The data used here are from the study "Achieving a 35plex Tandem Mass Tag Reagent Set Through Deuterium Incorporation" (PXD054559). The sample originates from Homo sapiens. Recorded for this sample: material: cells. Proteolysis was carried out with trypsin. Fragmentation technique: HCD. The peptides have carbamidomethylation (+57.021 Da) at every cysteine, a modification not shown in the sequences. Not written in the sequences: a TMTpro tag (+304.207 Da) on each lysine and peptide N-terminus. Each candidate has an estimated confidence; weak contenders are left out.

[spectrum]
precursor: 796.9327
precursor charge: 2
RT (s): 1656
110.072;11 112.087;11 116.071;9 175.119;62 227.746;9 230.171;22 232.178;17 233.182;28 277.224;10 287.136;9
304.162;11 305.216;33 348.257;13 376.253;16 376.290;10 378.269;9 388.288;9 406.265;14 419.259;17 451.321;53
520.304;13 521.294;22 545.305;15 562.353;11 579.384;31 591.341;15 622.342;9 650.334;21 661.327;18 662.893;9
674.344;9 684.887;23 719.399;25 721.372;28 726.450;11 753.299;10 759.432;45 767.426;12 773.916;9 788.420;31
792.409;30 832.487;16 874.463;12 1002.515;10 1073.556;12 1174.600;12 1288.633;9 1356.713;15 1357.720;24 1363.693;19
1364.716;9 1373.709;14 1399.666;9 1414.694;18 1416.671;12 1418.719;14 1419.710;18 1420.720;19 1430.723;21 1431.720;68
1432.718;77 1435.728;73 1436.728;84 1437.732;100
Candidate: NTAQLSEQLER
Match probability: 0.99
Share of listed intensity explained: 22%
Bond coverage: 9 of 10
Organism: Homo sapiens
Residues the ladder does not order: Q8-L9
Annotation:
m/z 112.087: imm. R-17
m/z 175.119: y1
m/z 287.136: y2-17
m/z 304.162: y2
m/z 305.216: cleaved tag
m/z 419.259: b1
m/z 520.304: b2
m/z 545.305: y4
m/z 591.341: b3
m/z 674.344: y5
m/z 719.399: b4
m/z 788.420: parent-17^2+
m/z 832.487: b5
m/z 874.463: y7
m/z 1002.515: y8
m/z 1073.556: y9
m/z 1174.600: y10